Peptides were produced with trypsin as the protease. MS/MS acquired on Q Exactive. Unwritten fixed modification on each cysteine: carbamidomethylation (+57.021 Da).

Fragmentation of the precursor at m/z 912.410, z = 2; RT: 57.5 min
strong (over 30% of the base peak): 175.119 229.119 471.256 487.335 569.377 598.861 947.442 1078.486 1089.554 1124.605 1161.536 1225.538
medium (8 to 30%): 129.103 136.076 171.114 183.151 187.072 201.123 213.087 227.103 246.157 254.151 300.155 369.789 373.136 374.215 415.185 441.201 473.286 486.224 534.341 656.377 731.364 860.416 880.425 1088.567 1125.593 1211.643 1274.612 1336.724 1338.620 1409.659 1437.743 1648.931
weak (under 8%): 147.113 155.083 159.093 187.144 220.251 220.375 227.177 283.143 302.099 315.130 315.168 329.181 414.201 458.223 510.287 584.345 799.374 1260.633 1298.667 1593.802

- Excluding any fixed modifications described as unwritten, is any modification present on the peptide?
  The answer is yes: oxidation on M7.

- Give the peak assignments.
  y1 = 175.12 | y2 = 246.16 | y3 = 374.22 | y4 = 473.29 | y6 = 731.36 | y7 = 860.42 | y8 = 947.44 | y9 = 1078.49 | y10 = 1225.54 | y11 = 1338.62 | y12 = 1409.66 | b2 = 229.12 | b3 = 300.16 | b4 = 415.19 | b5 = 486.22 | y11-CH4SO = 1274.61 | a2 = 201.12 | a5 = 458.22 | internal DAD = 302.10 | internal DADA = 373.14

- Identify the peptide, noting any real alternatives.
  LDADALM(ox)MSEEEVQAR
Confidence in the match: confident
Close rivals: n/a

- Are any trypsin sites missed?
  None present.

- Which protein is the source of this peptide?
  AsmA family protein (MXAN_0182, Q1DFV8), residues 537 to 552.

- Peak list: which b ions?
  b2, b3, b4 and b5.